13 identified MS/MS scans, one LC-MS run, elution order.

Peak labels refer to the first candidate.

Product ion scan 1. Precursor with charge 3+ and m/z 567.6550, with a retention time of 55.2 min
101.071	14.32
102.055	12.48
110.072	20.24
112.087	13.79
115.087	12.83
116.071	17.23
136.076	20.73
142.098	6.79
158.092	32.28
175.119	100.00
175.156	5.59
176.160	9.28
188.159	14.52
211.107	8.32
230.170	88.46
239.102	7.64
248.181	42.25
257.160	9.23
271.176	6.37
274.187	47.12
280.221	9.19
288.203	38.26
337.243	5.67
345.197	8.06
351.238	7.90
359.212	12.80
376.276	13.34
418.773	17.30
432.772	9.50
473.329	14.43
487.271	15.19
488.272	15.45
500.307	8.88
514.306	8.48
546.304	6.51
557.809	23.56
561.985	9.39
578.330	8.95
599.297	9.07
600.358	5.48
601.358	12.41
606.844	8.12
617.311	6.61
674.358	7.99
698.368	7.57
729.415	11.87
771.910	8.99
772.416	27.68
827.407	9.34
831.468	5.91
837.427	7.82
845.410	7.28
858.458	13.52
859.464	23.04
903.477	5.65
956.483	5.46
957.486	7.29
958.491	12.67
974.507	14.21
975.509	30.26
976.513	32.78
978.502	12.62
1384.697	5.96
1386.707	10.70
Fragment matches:
ion	m/z
y1	175.119
y2	274.187
y5	546.304
y6	674.358
y7	837.427
b2++	351.238
b3++	432.772
b4++	514.306
b5++	578.330
b6++	606.844
y1-NH3	158.092
y2-NH3	257.160
p-NH3+++	561.985
Q immonium	101.071
R-NH3 immonium	112.087
Y immonium	136.076
tag ion	230.170
Best candidate: [+229.1629]-K[+229.1629]NYYQGQSVR
Assignment confidence: 99%
Modifications: a TMT 6/10/11-plex tag on the N-terminus and a TMT 6/10/11-plex tag on K1
Precursor error: +1.2 ppm
Protein match: Complement factor H (CFH, A0A8C0S2A6)
Location: 401-410
Species: Canis lupus
Observed mass: 1699.943 Da

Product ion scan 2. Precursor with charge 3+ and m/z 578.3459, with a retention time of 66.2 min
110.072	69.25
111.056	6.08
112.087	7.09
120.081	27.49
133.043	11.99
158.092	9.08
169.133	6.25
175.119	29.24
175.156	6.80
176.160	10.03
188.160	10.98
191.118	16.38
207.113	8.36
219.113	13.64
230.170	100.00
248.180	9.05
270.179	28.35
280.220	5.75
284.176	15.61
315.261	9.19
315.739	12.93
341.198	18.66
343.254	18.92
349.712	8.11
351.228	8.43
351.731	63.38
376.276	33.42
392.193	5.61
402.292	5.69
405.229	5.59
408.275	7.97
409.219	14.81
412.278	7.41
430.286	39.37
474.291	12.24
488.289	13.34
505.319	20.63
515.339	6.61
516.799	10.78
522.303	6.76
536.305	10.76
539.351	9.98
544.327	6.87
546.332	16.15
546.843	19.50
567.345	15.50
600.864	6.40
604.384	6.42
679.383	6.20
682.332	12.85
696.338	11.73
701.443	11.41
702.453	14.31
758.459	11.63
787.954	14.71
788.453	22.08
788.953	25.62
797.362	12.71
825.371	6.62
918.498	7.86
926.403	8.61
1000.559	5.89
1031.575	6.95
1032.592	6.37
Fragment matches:
ion	m/z
y1	376.276
y2	505.319
y3	604.384
y4	701.443
y4++	351.228
y5	758.459
y6	918.498
y7	1031.575
b2	702.453
b2++	351.731
b3++	408.275
b4++	488.289
b5	1032.592
b5++	516.799
b8++	679.383
C(cam) immonium	133.043
tag ion	230.170
Best candidate: [+229.1629]-K[+229.1629]DLC[+57.0215]GPVEK[+229.1629]
Assignment confidence: 99%
Modifications: a TMT 6/10/11-plex tag on the N-terminus, a TMT 6/10/11-plex tag on K1, carbamidomethylation on C4 and a TMT 6/10/11-plex tag on K9
Precursor error: -0.2 ppm
Protein match: Lipocalin/cytosolic fatty-acid binding domain-containing protein (A0A8C0NNL4)
Location: 294-302
Species: Canis lupus
Observed mass: 1732.016 Da
Likely co-fragmented peptide: [+229.1629]-ISHNQEDC[+57.0215]ISFR [z=3] - y1 175.119, y3 409.219, b2 430.286, y4 522.303, b3 567.345, y5 682.332, y6 797.362, y7 926.403

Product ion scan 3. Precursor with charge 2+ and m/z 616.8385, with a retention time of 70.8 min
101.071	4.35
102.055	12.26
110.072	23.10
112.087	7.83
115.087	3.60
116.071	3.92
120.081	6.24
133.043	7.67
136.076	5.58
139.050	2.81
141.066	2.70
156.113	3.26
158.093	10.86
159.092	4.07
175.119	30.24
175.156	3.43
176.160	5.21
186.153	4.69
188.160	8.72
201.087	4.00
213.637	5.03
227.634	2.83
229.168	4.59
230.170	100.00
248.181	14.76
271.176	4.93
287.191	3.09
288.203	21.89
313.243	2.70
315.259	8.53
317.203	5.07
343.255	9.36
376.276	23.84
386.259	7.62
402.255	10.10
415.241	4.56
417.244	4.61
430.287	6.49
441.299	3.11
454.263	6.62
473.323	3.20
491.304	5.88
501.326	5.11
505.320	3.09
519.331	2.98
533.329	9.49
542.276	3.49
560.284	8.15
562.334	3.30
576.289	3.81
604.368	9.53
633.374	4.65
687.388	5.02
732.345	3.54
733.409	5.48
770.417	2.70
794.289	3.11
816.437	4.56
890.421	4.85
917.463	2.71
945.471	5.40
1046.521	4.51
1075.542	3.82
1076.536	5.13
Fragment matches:
ion	m/z
y1	175.119
y2	288.203
y3	417.244
y7	890.421
b1	343.255
b2	430.287
b4	687.388
b5	816.437
b6	945.471
y1-NH3	158.093
y2-NH3	271.176
a1	315.259
Q immonium	101.071
E immonium	102.055
R-NH3 immonium	112.087
tag ion	230.170
Best candidate: [+229.1629]-LSEQEELR
Assignment confidence: 99%
Modifications: a TMT 6/10/11-plex tag on the N-terminus
Precursor error: +1.1 ppm
Observed mass: 1231.662 Da

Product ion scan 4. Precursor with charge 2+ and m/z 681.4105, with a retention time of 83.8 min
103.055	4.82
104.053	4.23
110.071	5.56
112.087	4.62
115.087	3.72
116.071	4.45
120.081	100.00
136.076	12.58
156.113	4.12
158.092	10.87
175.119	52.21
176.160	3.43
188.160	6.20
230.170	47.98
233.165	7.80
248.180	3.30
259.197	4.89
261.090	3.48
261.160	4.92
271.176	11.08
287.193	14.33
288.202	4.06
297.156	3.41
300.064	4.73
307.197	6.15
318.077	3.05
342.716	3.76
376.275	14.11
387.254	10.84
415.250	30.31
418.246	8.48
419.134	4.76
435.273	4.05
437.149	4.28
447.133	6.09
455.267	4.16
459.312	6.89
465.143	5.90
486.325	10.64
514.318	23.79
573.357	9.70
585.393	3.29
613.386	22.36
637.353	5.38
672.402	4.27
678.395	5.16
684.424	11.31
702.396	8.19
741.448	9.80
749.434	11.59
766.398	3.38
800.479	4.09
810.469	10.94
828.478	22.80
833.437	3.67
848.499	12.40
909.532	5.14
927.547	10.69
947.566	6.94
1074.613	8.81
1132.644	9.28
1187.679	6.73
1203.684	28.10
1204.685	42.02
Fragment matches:
ion	m/z
y1	175.119
y2	288.202
y3	435.273
y6	678.395
y7	749.434
y8	848.499
y9	947.566
b1	287.193
b2	415.250
b3	514.318
b4	613.386
b5	684.424
b6	741.448
b7	828.478
b8	927.547
b9	1074.613
y1-NH3	158.092
y2-NH3	271.176
y3-NH3	418.246
b7-H2O	810.469
b8-H2O	909.532
a1	259.197
a2	387.254
a3	486.325
a4	585.393
a7	800.479
p-H2O++	672.402
internal-FL-CO	233.165
internal-FL	261.160
R-NH3 immonium	112.087
F immonium	120.081
tag ion	230.170
Best candidate: [+229.1629]-GQVVAGSVFLR
Assignment confidence: 99%
Modifications: a TMT 6/10/11-plex tag on the N-terminus
Precursor error: +2.5 ppm
Observed mass: 1360.806 Da

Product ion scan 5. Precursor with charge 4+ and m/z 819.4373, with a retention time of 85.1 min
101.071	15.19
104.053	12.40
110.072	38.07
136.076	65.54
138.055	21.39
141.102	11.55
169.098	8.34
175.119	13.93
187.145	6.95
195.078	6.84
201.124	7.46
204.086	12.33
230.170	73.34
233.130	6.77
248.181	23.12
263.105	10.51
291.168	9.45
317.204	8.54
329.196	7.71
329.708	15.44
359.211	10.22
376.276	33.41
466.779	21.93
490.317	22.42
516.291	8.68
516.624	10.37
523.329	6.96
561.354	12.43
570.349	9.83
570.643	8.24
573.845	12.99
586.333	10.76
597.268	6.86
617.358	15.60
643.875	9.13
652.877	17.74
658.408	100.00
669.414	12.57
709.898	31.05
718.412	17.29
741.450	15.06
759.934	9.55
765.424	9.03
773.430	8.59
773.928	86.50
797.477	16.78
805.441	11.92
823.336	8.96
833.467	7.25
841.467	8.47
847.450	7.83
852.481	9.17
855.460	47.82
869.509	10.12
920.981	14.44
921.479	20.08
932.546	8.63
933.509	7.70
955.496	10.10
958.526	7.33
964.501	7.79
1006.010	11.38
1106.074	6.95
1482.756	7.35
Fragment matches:
ion	m/z
y1	376.276
y2	490.317
y3	561.354
y4	658.408
y4++	329.708
y5	805.441
y6	933.509
b1	359.211
b4	932.546
b4++	466.779
b6++	573.845
b7++	617.358
b8++	652.877
b9++	709.898
b10++	773.928
b11++	855.460
b12++	920.981
b13++	964.501
y5-CH4SO	741.450
y6-CH4SO	869.509
b8-H2O++	643.875
b13-H2O++	955.496
b14-H2O++	1006.010
b16-H2O++	1106.074
internal-PA-CO	141.102
internal-PA	169.098
internal-TV	201.124
Q immonium	101.071
M immonium	104.053
Y immonium	136.076
tag ion	230.170
b12++ isotope	921.479
Best candidate: [+229.1629]-EK[+229.1629]TDLTSANQYMSTVTIQM[+15.9949]PANK[+229.1629]
Assignment confidence: 99%
Modifications: a TMT 6/10/11-plex tag on the N-terminus, a TMT 6/10/11-plex tag on K2, oxidation on M19 and a TMT 6/10/11-plex tag on K23
Precursor error: +0.2 ppm
Protein match: Complement C3 (C3, A0A8C0NYP3)
Location: 122-144
Species: Canis lupus
Observed mass: 3273.720 Da

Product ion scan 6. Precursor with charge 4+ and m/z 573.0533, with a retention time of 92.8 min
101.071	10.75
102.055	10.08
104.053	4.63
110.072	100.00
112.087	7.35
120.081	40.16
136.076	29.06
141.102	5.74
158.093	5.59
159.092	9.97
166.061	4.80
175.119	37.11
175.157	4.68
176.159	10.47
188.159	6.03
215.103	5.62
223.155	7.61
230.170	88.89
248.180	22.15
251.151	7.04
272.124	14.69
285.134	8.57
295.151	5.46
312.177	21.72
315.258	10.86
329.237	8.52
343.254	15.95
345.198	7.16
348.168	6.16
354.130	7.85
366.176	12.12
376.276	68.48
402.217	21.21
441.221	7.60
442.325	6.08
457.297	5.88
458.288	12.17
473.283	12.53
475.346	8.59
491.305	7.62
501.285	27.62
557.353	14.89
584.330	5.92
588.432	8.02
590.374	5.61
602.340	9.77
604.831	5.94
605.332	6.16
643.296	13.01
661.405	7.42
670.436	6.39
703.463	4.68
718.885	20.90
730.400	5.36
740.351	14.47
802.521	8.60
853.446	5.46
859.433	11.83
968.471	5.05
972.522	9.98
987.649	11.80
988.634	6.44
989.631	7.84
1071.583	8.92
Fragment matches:
ion	m/z
y1	175.119
y2	312.177
y3	441.221
y5	643.296
y5+++	215.103
y6	740.351
y7	853.446
y8	968.471
b1	345.198
b2	402.217
b3	501.285
b4	602.340
b5	730.400
b6	859.433
b7	972.522
b8	1071.583
b9++	604.831
b11++	718.885
y1-NH3	158.093
y2-NH3	295.151
b4-H2O	584.330
a3	473.283
internal-HL-CO	223.155
internal-HL	251.151
internal-HLD	366.176
Q immonium	101.071
E immonium	102.055
M immonium	104.053
H immonium	110.072
R-NH3 immonium	112.087
tag ion	230.170
b9++ isotope	605.332
Best candidate: [+229.1629]-DGVTQELVHLDLPAMEHR
Assignment confidence: 99%
Modifications: a TMT 6/10/11-plex tag on the N-terminus
Precursor error: +2.4 ppm
Protein match: Alpha-1-B glycoprotein (A1BG, A0A8I3MIF9)
Location: 154-171
Species: Canis lupus
Observed mass: 2288.184 Da

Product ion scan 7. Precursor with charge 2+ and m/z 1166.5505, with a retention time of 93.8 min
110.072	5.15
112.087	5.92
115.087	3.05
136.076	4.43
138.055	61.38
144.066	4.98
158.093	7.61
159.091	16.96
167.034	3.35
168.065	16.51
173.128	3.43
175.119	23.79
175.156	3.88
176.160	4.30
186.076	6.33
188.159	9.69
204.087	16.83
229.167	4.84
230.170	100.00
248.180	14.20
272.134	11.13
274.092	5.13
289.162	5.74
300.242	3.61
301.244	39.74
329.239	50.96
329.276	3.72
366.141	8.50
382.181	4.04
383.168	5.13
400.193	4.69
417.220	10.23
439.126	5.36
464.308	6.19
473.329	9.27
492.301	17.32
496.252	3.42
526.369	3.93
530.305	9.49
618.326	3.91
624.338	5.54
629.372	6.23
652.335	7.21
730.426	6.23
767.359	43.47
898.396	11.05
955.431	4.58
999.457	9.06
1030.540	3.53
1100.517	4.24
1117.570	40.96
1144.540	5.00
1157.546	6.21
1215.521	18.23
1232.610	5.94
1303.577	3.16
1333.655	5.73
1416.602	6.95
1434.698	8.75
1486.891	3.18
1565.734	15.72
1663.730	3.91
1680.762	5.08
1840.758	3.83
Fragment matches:
ion	m/z
y1	175.119
y2	289.162
y3	417.220
y4	530.305
y5	629.372
y6	730.426
y9	1030.540
y10	1117.570
y11	1232.610
y12	1333.655
y13	1434.698
y14	1565.734
y15	1680.762
b1	329.239
b2	492.301
b3	652.335
b4	767.359
b5	898.396
b6	999.457
b8	1215.521
b11	1416.602
y1-NH3	158.093
y2-NH3	272.134
y3-NH3	400.193
y15-NH3	1663.730
a1	301.244
a2	464.308
a3	624.338
p-H2O++	1157.546
internal-YC[+57.0215]D	439.126
R-NH3 immonium	112.087
Y immonium	136.076
W immonium	159.091
tag ion	230.170
Best candidate: [+229.1629]-VYC[+57.0215]DMTTDSGGWTVIQNR
Assignment confidence: 99%
Modifications: a TMT 6/10/11-plex tag on the N-terminus and carbamidomethylation on C3
Precursor error: +1.6 ppm
Observed mass: 2331.086 Da

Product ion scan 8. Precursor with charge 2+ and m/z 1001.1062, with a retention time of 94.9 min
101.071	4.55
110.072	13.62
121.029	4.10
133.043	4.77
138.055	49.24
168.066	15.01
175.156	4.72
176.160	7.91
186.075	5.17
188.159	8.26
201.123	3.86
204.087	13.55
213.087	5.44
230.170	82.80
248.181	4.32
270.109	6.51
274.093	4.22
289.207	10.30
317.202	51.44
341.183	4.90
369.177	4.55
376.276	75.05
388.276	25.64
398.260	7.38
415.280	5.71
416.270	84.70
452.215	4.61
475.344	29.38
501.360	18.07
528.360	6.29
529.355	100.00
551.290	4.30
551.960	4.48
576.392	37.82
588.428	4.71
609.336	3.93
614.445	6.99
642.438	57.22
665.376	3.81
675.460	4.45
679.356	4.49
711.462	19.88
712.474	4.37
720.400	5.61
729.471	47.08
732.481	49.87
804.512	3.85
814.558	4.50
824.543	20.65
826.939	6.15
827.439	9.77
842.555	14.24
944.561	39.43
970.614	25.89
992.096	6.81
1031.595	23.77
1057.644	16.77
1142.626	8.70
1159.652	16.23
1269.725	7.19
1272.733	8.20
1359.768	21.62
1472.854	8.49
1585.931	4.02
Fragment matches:
ion	m/z
y1	376.276
y2	475.344
y3	576.392
y4	675.460
y5	732.481
y7	944.561
y8	1031.595
y9	1159.652
y10	1272.733
y11	1359.768
y12	1472.854
y13	1585.931
b1	317.202
b2	416.270
b3	529.355
b4	642.438
b5	729.471
b6	842.555
b7	970.614
b8	1057.644
b10	1269.725
y9-NH3	1142.626
b2-H2O	398.260
b5-H2O	711.462
b6-H2O	824.543
a1	289.207
a2	388.276
a3	501.360
a4	614.445
a6	814.558
p-H2O++	992.096
internal-IS	201.123
internal-PD	213.087
internal-PDG	270.109
internal-PDGV	369.177
Q immonium	101.071
tag ion	230.170
Best candidate: [+229.1629]-SVIISIQSPDGVTVK[+229.1629]
Assignment confidence: 99%
Modifications: a TMT 6/10/11-plex tag on the N-terminus and a TMT 6/10/11-plex tag on K15
Precursor error: +2.8 ppm
Protein match: Complement C3 (C3, A0A8C0NYP3)
Location: 211-225
Species: Canis lupus
Observed mass: 2000.198 Da

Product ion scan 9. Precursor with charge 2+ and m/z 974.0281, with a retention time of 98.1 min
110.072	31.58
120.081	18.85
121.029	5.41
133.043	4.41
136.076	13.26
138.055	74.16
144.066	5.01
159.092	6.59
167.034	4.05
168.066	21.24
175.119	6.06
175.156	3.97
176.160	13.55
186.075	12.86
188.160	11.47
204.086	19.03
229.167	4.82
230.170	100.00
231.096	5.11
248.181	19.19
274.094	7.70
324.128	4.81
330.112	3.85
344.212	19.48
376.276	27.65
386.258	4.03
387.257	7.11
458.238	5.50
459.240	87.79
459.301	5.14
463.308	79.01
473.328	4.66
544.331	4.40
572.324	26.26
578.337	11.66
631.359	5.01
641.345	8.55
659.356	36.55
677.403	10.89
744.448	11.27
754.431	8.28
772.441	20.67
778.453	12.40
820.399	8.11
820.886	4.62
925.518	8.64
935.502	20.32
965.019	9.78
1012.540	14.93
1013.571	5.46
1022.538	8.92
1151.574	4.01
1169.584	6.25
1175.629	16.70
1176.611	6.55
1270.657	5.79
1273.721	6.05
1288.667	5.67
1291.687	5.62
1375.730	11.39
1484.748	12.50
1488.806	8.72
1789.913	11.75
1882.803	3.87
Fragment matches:
ion	m/z
y1	376.276
y2	463.308
y3	578.337
y4	677.403
y5	778.453
y6	925.518
y7	1012.540
y10	1375.730
y11	1488.806
b1	344.212
b2	459.240
b3	572.324
b4	659.356
b5	772.441
b6	935.502
b7	1022.538
b9	1270.657
b11	1484.748
b4-H2O	641.345
b5-H2O	754.431
a3	544.331
a4	631.359
a5	744.448
p-H2O++	965.019
F immonium	120.081
Y immonium	136.076
tag ion	230.170
Best candidate: [+229.1629]-NDISIYSFTVDSK[+229.1629]
Assignment confidence: 99%
Modifications: a TMT 6/10/11-plex tag on the N-terminus and a TMT 6/10/11-plex tag on K13
Precursor error: +0.7 ppm
Protein match: Inter-alpha-trypsin inhibitor heavy chain 4 (ITIH4, A0A8C0M760)
Location: 105-117
Species: Canis lupus
Observed mass: 1946.042 Da

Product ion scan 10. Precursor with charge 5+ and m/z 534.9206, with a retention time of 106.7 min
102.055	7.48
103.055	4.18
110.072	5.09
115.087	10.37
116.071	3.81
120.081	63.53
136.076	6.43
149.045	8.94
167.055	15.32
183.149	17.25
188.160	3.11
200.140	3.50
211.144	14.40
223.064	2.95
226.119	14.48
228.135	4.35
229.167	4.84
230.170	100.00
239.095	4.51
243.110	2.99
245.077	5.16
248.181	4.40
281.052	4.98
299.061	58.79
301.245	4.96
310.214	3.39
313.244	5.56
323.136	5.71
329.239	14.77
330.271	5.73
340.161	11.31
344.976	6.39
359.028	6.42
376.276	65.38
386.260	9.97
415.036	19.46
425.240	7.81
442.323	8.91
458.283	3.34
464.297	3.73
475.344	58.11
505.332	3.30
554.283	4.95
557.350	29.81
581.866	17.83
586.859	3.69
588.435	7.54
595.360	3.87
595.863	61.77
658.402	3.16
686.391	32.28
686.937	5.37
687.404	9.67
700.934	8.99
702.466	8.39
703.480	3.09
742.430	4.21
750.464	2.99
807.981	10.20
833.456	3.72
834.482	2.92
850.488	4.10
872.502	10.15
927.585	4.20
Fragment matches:
ion	m/z
y1	376.276
y2	475.344
y3	588.435
y4	702.466
y6	927.585
y6++	464.297
b1	329.239
b2	442.323
b3	557.350
b4	686.391
b5	833.456
b6++	595.863
b8++	700.934
b9++	750.464
b10++	807.981
b11++	872.502
b6-H2O++	586.859
a1	301.245
a4	658.402
internal-PL-CO	183.149
internal-NL-CO	200.140
internal-PL	211.144
internal-PQ	226.119
internal-NL	228.135
internal-QN	243.110
internal-DE	245.077
internal-PLV	310.214
internal-PQN	340.161
internal-PLVD	425.240
internal-FK[+229.1629]	505.332
internal-PLVDE	554.283
E immonium	102.055
F immonium	120.081
tag ion	230.170
Best candidate: [+229.1629]-VLDEFK[+229.1629]PLVDEPQNLVK[+229.1629]
Assignment confidence: 99%
Modifications: a TMT 6/10/11-plex tag on the N-terminus, a TMT 6/10/11-plex tag on K6 and a TMT 6/10/11-plex tag on K17
Precursor error: +2.0 ppm
Observed mass: 2669.567 Da

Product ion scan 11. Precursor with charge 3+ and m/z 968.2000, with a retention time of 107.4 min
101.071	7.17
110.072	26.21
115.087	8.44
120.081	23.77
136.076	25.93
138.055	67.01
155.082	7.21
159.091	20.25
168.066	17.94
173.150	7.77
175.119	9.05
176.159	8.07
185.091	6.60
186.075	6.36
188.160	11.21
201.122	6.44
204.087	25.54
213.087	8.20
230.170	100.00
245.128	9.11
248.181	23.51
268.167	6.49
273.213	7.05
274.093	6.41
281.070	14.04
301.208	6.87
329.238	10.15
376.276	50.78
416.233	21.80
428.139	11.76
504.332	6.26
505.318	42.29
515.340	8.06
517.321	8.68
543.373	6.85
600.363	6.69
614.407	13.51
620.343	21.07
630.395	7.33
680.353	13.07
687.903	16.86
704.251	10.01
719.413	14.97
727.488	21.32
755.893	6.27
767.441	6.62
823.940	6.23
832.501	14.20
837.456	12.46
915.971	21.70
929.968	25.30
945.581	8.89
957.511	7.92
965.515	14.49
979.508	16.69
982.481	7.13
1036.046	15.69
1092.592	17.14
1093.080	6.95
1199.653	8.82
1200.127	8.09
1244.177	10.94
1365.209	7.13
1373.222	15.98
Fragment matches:
ion	m/z
y1	376.276
y2	505.318
y3	620.343
y4	719.413
y5	832.501
y6	945.581
y19++	1244.177
b1	301.208
b2	416.233
b4	680.353
b11++	755.893
b14++	929.968
b15++	979.508
b16++	1036.046
b17++	1092.592
b19++	1199.653
y10-H2O++	687.903
b6-NH3	982.481
a1	273.213
internal-PGL	268.167
Q immonium	101.071
F immonium	120.081
Y immonium	136.076
tag ion	230.170
Best candidate: [+229.1629]-ADTYYRPGLPFYGQVLLVDEK[+229.1629]
Assignment confidence: 99%
Modifications: a TMT 6/10/11-plex tag on the N-terminus and a TMT 6/10/11-plex tag on K21
Precursor error: +3.4 ppm
Observed mass: 2901.578 Da

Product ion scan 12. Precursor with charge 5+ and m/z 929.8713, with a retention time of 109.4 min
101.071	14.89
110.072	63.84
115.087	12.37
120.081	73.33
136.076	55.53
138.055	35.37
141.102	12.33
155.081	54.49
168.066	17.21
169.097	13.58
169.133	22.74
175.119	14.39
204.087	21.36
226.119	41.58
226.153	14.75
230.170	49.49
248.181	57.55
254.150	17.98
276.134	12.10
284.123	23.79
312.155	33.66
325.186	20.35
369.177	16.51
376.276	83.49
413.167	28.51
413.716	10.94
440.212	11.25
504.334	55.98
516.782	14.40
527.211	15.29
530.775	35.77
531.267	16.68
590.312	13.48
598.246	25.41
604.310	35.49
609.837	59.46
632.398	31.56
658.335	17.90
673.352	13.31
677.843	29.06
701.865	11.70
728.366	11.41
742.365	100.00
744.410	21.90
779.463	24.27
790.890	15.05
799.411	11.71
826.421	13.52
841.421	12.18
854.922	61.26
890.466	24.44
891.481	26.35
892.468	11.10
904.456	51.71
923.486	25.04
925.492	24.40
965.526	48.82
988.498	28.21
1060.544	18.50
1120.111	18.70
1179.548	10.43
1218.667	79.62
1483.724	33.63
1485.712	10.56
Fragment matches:
ion	m/z
y1	376.276
y2	504.334
y3	632.398
y4	779.463
y6	965.526
y9	1218.667
y9++	609.837
b6	923.486
b7	1060.544
b7++	530.775
b8++	604.310
b9++	677.843
b10	1483.724
b10++	742.365
b11++	790.890
b12++	854.922
b13++	904.456
b15++	988.498
y5-NH3	891.481
internal-PA-CO	141.102
internal-PG	155.081
internal-PA	169.097
internal-PQ	226.119
internal-GPV	254.150
internal-FQ	276.134
internal-PGE	284.123
internal-PVD	312.155
internal-PQV	325.186
internal-GPVD	369.177
internal-PGEE	413.167
internal-PGVGE	440.212
internal-PGEEN	527.211
internal-PGEENA	598.246
Q immonium	101.071
H immonium	110.072
F immonium	120.081
tag ion	230.170
Best candidate: [+229.1629]-FVSVTC[+57.0215]HFFEPQVPAPGEENASASQGPVDLPGVGEFQQK[+229.1629]
Assignment confidence: 90%
Modifications: a TMT 6/10/11-plex tag on the N-terminus, carbamidomethylation on C6 and a TMT 6/10/11-plex tag on K39
Precursor error: +4.3 ppm
Protein match: Fetuin B (FETUB, A0A8C0SX84)
Location: 248-286
Species: Canis lupus
Observed mass: 4644.320 Da

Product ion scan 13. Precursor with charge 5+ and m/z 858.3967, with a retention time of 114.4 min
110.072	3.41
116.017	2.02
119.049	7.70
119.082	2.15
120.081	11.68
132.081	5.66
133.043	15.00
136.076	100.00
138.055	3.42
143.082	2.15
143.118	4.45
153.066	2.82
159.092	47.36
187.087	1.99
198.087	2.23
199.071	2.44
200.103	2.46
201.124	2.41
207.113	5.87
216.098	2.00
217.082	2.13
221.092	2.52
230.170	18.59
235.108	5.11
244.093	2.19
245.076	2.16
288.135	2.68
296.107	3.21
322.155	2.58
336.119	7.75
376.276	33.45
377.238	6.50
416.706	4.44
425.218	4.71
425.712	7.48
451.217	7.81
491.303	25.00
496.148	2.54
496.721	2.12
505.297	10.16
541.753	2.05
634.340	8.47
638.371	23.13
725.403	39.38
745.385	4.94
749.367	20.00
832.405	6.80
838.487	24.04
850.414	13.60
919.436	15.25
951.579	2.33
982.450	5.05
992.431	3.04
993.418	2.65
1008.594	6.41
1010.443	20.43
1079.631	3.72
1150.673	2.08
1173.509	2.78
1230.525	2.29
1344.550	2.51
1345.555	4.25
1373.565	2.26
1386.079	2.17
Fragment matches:
ion	m/z
y1	376.276
y2	491.303
y3	638.371
y4	725.403
y5	838.487
y6	951.579
y7	1008.594
y8	1079.631
y9	1150.673
b1	377.238
b2	505.297
b3	634.340
b4	749.367
b5	850.414
b6	1010.443
b7	1173.509
b8	1230.525
b9	1345.555
b22++	1344.550
b5-H2O	832.405
b6-H2O	992.431
b6-NH3	993.418
b23-H2O++	1386.079
a6	982.450
internal-AA	143.082
internal-AGS-H2O	198.087
internal-DT-H2O	199.071
internal-AAG	200.103
internal-LS	201.124
internal-YA-CO	207.113
internal-AGS	216.098
internal-DT	217.082
internal-YG	221.092
internal-YA	235.108
internal-DQ	244.093
internal-ED	245.076
internal-TW	288.135
internal-YGD	336.119
internal-C[+57.0215]YGD	496.148
H immonium	110.072
F immonium	120.081
C(cam) immonium	133.043
Y immonium	136.076
W immonium	159.092
tag ion	230.170
Best candidate: [+229.1629]-FQEDTC[+57.0215]YGDAGSAFAVHDQDEDTWYAAGILSFDK[+229.1629]
Assignment confidence: 99%
Modifications: a TMT 6/10/11-plex tag on the N-terminus, carbamidomethylation on C6 and a TMT 6/10/11-plex tag on K34
Precursor error: +1.2 ppm
Observed mass: 4286.947 Da

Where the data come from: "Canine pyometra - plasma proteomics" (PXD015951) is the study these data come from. The biological material was derived from Canis lupus familiaris. Plasma proteome profiles of dogs with pyometra, a uterine inflammatory disease from secondary bacterial infection, were compared with clinically healthy dogs. Six healthy and six affected bitches were analysed with TMT sixplex labelling, with a pooled internal standard in each set. The sample: material: blood plasma. Digest: trypsin. Acquired on Q Exactive Plus.